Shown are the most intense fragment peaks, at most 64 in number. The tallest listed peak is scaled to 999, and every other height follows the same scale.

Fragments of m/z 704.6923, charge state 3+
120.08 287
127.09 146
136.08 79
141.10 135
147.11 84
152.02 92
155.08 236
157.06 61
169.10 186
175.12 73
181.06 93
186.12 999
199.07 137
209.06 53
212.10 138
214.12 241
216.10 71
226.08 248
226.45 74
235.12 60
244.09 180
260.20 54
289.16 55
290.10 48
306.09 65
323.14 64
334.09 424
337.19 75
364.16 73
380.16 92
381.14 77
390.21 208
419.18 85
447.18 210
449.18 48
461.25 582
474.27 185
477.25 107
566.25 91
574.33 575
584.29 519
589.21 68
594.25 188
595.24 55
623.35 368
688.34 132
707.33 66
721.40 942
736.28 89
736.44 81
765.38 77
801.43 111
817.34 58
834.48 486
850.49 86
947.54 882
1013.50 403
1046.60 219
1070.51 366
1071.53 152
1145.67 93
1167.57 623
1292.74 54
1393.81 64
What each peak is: 120.08 (imm(F)), 147.11 (y1), 186.12 (a2), 214.12 (b2), 260.20 (y2), 290.10 (int(SSD)), 364.16 (int(PHE)), 474.27 (y8(2+)), 477.25 (int(LPHE)), 623.35 (y5), 736.44 (y6), 850.49 (y7), 947.54 (y8), 1046.60 (y9), 1145.67 (y10), 1292.74 (y11), 1393.81 (y12)
Candidate peptides:
1. NVSSDSETFVVPNLPHEIK (very strong, 99%)
Formula: C93H146N24O32
Theoretical neutral mass: 2111.0535 Da
Matched intensity: 30%
Precursor neutral mass: 2111.055 Da
Order taken from the database: N1-V2, S3-E7, P15-E17

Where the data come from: Digestion: trypsin. Spectra were acquired by HCD fragmentation.